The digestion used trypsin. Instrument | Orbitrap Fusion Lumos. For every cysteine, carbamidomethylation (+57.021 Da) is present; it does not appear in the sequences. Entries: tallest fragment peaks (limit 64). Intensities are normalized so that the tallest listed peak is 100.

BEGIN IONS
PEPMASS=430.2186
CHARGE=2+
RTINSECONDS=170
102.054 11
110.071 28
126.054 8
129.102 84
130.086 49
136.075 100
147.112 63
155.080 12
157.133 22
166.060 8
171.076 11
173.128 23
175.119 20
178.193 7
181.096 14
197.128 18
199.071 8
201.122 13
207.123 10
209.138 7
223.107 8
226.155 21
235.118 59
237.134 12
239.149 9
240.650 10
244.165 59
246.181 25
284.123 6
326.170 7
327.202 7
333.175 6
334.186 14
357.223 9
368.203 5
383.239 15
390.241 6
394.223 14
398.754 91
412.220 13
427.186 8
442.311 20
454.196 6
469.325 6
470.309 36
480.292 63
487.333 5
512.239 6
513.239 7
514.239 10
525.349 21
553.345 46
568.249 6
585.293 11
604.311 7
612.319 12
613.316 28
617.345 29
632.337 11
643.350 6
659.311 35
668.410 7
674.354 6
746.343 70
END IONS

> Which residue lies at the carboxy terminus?
K (lysine).

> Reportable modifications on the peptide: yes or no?
No reportable modification.

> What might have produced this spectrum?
{"ESYPHVK": "98%"}

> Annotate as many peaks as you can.
y1 = 147.112 | y2 = 246.181 | y3 = 383.239 | y4 = 480.292 | y4^2+ = 240.650 | y5 = 643.350 | y1-H2O = 129.102 | y1-NH3 = 130.086 | b2-H2O = 199.071 | a1 = 102.054 | internal PHV = 334.186 | immonium H = 110.071 | immonium Y = 136.075

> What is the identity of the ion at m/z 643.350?
The annotation at m/z 643.350 is y5, which stands for the last 5 residues (YPHVK), charge 1+.

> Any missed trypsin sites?
No site was missed.

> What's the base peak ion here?
At m/z 136.075: immonium Y, corresponding to the immonium ion of tyrosine.